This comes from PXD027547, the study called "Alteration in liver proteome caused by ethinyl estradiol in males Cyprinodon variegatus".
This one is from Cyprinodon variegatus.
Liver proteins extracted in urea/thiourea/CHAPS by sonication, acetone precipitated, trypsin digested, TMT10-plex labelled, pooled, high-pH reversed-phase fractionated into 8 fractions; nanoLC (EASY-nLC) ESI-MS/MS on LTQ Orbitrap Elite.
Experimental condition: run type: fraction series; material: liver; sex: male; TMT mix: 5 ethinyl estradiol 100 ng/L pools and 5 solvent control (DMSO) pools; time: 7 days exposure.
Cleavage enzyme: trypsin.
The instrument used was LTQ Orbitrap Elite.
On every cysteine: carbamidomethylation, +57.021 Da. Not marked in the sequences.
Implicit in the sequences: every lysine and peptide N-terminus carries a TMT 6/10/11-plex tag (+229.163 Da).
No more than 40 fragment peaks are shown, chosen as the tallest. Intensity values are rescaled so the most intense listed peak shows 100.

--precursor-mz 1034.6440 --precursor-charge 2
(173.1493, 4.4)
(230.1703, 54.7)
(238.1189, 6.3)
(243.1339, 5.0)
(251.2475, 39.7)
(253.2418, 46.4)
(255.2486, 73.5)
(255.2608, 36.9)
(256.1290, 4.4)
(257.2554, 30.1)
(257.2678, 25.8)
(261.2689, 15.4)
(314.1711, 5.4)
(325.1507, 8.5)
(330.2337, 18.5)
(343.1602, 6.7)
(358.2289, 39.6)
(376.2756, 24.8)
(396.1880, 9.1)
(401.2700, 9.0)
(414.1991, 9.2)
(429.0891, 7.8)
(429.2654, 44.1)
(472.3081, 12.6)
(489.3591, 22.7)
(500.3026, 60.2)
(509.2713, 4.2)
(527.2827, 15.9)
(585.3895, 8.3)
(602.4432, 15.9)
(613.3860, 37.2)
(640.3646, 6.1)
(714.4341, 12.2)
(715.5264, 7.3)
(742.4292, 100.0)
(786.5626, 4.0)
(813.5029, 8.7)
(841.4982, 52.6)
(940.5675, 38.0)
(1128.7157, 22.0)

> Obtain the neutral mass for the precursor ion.
2067.273 Da, where the mass equals 2 times (m/z − 1.00728).

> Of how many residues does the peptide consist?
Peptide length = 16 residues.

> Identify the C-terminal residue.
Lysine (K).

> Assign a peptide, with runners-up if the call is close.
QAAIEVVPSASALIIK [secure]

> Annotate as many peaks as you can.
742.4292 (b5); 500.3026 (b3); 230.1703 (cleaved tag); 841.4982 (b6); 429.2654 (b2); 358.2289 (b1); 940.5675 (b7); 613.3860 (b4); 376.2756 (y1); 489.3591 (y2); 1128.7157 (y9); 330.2337 (a1); 527.2827 (int(PSASAL)); 602.4432 (y3); 472.3081 (a3); 714.4341 (a5); 414.1991 (int(PSASA)); 401.2700 (a2); 813.5029 (a6); 585.3895 (a4); 715.5264 (y4); 343.1602 (int(PSAS)); 238.1189 (int(PSA-18)); 314.1711 (int(AIE)); 243.1339 (int(IE)); 256.1290 (int(PSA)); 786.5626 (y5)

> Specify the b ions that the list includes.
b1, b2, b3, b4, b5, b6 and b7.

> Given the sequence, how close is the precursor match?
The theoretical value, m/z 1034.6427, yields a relative error of +1.2 ppm.